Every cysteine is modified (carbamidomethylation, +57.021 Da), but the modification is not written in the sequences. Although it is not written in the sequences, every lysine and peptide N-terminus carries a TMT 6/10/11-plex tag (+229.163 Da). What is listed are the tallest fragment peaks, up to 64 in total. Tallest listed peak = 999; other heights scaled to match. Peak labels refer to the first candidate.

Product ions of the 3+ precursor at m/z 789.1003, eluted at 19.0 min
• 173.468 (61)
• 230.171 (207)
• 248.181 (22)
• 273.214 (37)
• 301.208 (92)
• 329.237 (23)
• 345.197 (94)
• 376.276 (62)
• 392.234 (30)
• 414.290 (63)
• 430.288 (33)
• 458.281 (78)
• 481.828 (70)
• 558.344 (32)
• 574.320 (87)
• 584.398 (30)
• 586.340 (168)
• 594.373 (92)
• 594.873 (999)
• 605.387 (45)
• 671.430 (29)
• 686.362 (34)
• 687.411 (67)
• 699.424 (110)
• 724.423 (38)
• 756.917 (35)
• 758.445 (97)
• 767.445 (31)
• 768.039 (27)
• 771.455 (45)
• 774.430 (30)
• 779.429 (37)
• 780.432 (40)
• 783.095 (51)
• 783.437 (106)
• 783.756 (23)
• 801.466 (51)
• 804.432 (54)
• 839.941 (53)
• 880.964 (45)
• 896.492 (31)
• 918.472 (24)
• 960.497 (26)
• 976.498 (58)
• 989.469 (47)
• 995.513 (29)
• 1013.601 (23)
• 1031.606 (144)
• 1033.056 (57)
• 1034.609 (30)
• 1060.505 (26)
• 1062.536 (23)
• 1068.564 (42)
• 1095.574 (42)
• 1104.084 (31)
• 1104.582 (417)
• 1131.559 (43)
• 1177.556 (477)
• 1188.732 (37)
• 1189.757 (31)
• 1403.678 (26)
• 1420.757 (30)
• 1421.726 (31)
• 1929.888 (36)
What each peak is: y1 376.276, y4 605.387, y5++ 481.828, y7 1188.732, y7++ 594.873, y10++ 724.423, y11++ 804.432, y12++ 839.941, y13++ 896.492, y14++ 976.498, y15++ 1033.056, b1 301.208, b2 414.290, b3 574.320, b4 687.411, b5 758.445, b6 918.472, b8 1062.536, b9 1177.556, b12++ 880.964, b15++ 995.513, y2-NH3 430.288, a1 273.214, precursor-H2O+++ 783.095, precursor-NH3+++ 783.437, cleaved tag 230.171
Peptide call: ALCLACGSDPEKGTAK (near certain, 99%)
Modified residues: only the fixed ones | Chemical formula: C92[13C]12H176N23[15N]3O31S2 | Theoretical neutral mass: 2364.2750 Da | Precursor mass error: +1.7 ppm | Matched intensity: 58% | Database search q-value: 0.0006 | Measured neutral mass: 2364.279 Da | Stretches of unproven order: G7-S8, P10-E11, G13-A15

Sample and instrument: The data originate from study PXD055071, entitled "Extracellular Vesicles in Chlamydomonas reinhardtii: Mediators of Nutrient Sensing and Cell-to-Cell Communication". Sample species: Chlamydomonas reinhardtii. Sample conditions: material: extracellular vesicles from culture medium. Digestion of the proteins employed trypsin. The fragmentation method was HCD, and the measurements were made on Orbitrap Fusion.